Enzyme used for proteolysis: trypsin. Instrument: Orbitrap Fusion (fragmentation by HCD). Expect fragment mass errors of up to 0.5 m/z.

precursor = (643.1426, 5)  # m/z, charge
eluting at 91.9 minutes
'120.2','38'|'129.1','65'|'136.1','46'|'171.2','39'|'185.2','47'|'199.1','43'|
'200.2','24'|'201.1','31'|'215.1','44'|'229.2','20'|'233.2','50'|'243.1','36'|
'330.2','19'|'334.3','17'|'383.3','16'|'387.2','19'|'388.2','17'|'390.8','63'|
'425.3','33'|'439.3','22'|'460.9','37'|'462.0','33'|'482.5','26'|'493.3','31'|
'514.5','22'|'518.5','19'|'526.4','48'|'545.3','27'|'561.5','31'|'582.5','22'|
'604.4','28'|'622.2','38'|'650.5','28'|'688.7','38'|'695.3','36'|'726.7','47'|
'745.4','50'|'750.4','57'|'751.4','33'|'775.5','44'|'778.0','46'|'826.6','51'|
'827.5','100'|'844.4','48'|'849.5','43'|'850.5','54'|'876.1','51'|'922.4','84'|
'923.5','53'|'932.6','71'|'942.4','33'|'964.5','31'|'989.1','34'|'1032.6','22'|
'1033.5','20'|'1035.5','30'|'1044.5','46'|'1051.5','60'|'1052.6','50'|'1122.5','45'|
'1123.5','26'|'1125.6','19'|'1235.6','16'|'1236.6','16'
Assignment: IFDRYLNLLDYSHNVLLASDVEQFAKK, probability 0.98
PTMs: none
Molecular formula: C148H227N37O43
Calculated mass: 3210.6713 Da
Intensity explained: 50%
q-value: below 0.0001
Peak labels:
ion	m/z
immonium F	120.2
y1-H2O	129.1
immonium Y	136.1
b2-H2O	243.1
y4	493.3
b8++	518.5
y9++	526.4
y5-NH3	604.4
b15+++	622.2
y17+++	650.5
y18+++	688.7
b5	695.3
y19+++	726.7
y6	750.4
y6 isotope	751.4
y7	849.5
y15++	850.5
b7	922.4
b7 isotope	923.5
b15++	932.6
y8	964.5
b16++	989.1
y18++	1032.6
b8	1035.5
y9	1051.5
y9 isotope	1052.6
y10	1122.5
y10 isotope	1123.5
y11	1235.6
y11 isotope	1236.6